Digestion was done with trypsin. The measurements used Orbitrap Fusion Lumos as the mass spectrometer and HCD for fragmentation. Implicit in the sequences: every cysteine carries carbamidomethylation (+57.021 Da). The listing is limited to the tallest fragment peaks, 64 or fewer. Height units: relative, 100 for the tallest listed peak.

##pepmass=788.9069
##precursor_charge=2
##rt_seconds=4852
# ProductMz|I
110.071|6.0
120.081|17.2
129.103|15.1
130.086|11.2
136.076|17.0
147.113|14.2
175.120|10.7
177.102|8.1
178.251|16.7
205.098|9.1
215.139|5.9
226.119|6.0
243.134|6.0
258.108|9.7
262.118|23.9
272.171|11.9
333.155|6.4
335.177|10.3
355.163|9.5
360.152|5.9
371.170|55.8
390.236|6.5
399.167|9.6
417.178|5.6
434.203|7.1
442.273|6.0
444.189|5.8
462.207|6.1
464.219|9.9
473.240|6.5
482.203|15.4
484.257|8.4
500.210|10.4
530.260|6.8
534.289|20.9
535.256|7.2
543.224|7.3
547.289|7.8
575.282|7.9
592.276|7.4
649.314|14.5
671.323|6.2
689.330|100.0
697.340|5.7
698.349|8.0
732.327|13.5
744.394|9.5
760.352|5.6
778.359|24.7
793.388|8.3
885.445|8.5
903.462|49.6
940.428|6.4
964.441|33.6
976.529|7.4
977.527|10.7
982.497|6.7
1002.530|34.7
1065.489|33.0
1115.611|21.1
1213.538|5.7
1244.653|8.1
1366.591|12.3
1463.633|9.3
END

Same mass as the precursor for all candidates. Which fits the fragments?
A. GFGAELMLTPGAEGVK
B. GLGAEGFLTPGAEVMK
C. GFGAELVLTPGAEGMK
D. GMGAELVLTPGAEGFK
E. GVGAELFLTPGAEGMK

C, which is GFGAELVLTPGAEGMK. Count the b and y ions that match: 9 for A, 1 for B, 14 for C, 1 for D and 7 for E.

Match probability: 0.99
Explained peaks: {"147.113": "y1", "335.177": "y3", "464.219": "y4", "535.256": "y5", "592.276": "y6", "689.330": "y7", "903.462": "y9", "1002.530": "y10", "1115.611": "y11", "1244.653": "y12", "205.098": "b2", "262.118": "b3", "333.155": "b4", "575.282": "b6", "129.103": "y1-H2O", "130.086": "y1-NH3", "671.323": "y7-H2O", "885.445": "y9-H2O", "444.189": "b5-H2O", "177.102": "a2", "547.289": "a6", "215.139": "internal LT", "226.119": "internal PGA", "243.134": "internal EL", "258.108": "internal GAE", "355.163": "internal PGAE", "543.224": "internal PGAEGM", "120.081": "imm(F)"}